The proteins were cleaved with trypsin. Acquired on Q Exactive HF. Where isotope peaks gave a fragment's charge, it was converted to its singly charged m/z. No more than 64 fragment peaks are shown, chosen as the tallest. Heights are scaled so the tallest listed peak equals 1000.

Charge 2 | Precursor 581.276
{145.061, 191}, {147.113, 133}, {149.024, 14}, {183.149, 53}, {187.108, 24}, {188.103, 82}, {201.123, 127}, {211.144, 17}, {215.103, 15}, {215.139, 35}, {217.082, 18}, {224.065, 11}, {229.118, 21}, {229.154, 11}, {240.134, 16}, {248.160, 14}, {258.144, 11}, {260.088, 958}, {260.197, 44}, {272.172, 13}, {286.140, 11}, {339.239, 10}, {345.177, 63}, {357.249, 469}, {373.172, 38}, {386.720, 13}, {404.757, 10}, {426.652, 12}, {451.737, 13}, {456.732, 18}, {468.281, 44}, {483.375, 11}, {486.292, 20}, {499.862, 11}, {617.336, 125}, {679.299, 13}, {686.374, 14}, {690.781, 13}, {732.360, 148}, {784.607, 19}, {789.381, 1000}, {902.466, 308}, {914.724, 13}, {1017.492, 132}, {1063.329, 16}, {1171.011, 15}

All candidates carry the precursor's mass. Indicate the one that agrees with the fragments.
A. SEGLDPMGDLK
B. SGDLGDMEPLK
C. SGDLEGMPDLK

(B)

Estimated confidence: 99%
Peak annotations: 145.061 (b2) | 147.113 (y1) | 183.149 (int. PL-CO) | 201.123 (int. DL-CO) | 211.144 (int. PL) | 229.118 (int. DL) | 260.088 (b3) | 260.197 (y2) | 286.140 (int. GDL) | 339.239 (y3-H2O) | 345.177 (a4) | 357.249 (y3) | 373.172 (b4) | 451.737 (y8++) | 468.281 (y4-H2O) | 486.292 (y4) | 617.336 (y5) | 732.360 (y6) | 789.381 (y7) | 902.466 (y8) | 1017.492 (y9)